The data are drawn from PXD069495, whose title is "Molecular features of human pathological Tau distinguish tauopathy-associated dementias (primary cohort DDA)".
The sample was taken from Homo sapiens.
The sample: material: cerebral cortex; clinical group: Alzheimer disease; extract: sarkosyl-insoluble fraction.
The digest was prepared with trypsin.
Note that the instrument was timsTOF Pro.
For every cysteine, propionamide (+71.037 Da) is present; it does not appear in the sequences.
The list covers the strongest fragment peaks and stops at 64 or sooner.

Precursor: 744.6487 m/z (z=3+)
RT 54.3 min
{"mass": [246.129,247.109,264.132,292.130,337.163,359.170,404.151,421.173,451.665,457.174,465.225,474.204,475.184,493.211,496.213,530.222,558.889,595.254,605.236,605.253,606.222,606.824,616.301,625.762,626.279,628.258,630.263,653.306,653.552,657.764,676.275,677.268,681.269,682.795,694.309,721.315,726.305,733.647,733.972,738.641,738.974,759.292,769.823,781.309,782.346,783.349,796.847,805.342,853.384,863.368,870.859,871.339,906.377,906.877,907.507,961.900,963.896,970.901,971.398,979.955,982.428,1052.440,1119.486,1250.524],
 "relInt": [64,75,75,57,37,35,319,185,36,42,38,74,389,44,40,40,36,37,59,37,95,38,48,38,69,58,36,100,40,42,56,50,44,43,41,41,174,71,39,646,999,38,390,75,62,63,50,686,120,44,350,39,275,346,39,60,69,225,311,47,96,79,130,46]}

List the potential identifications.
QYEAMASSNMHEAEEWYR
Estimated confidence: 99%

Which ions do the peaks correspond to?
264.132: a2
292.130: b2
404.151: b3-NH3
421.173: b3
474.204: b4-H2O
475.184: b4-NH3
605.236: b5-H2O
606.222: b5-NH3
653.306: y4
676.275: b6-H2O
677.268: b6-NH3
681.269: b12-H2O(2+)
682.795: y10(2+)
726.305: y11(2+)
738.641: precursor-H2O(3+)
738.974: precursor-NH3(3+)
769.823: y12(2+)
782.346: y5
783.349: y5+i
805.342: y13(2+)
853.384: y6
870.859: y14(2+)
906.377: y15(2+)
906.877: y15(2+)+i
961.900: y16-H2O(2+)
970.901: y16(2+)
971.398: y16(2+)+i
982.428: y7
1052.440: y17(2+)
1119.486: y8
1250.524: y9

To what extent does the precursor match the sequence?
Error +8.7 ppm vs. calculated m/z 744.6422.

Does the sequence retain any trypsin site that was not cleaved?
No missed cleavages.

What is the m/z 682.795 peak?
The peak at m/z 682.795 comes from y10(2+), that is, the last 10 residues (NMHEAEEWYR), charge 2+.

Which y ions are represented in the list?
y4, y5, y6, y7, y8, y9, y10, y11, y12, y13, y14, y15, y16 and y17.